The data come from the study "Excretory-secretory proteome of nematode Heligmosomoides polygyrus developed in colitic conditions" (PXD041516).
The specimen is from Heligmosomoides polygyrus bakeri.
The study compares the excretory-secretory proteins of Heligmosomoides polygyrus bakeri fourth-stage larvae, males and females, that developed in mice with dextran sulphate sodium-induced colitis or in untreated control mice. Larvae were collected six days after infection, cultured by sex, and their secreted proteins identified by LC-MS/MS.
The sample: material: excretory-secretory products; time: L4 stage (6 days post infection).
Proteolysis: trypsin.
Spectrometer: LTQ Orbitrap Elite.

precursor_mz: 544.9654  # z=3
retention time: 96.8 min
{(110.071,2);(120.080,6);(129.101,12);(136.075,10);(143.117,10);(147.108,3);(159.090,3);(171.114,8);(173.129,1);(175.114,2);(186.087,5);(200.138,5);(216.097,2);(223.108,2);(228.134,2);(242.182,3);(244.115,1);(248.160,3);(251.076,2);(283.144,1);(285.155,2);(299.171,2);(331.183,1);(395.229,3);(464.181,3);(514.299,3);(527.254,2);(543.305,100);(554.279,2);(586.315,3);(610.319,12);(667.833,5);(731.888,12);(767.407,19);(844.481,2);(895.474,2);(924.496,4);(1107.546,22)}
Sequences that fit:
#1 VANIKPDWVSQFTK | firm, 99%
Molecular formula: C76H117N19O21 | Calculated monoisotopic mass: 1631.8671 Da | Intensity explained: 43% | Precursor neutral mass: 1631.874 Da | Termini: one end was not made by the enzyme
Fragment annotation: imm F (120.080); y1-H2O (129.101); a2 (143.117); imm W (159.090); b2 (171.114); y2 (248.160); b3 (285.155); int. ANI (299.171); y3 (395.229); y9 2+ (554.279); y5 (610.319); y12 2+ (731.888); y13 2+ (767.407); y7 (895.474); b8 (924.496); y9 (1107.546)